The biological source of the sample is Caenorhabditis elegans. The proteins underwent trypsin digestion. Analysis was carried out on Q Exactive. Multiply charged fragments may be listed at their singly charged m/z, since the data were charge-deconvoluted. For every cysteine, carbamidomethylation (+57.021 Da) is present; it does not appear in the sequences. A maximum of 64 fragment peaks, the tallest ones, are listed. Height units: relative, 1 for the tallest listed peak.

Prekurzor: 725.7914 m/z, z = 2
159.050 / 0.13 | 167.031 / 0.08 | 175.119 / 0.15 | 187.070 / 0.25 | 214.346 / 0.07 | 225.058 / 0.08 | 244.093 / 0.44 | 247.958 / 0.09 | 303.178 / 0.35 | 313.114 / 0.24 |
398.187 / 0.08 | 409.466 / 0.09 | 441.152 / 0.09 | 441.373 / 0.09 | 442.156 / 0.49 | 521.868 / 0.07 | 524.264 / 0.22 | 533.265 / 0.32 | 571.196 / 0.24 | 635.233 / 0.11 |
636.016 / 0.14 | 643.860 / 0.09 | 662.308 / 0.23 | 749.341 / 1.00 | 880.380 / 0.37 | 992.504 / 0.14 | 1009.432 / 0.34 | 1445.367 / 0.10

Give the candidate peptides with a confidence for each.
[-17.0265]-QSGGEEMSETEQR, probability 99%

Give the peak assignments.
175.119,y1
187.070,internal GE
244.093,internal GGE
303.178,y2
313.114,b4
442.156,b5
533.265,y4
571.196,b6
662.308,y5
749.341,y6
880.380,y7
1009.432,y8

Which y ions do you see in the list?
y1, y2, y4, y5, y6, y7 and y8.

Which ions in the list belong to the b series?
b4, b5 and b6.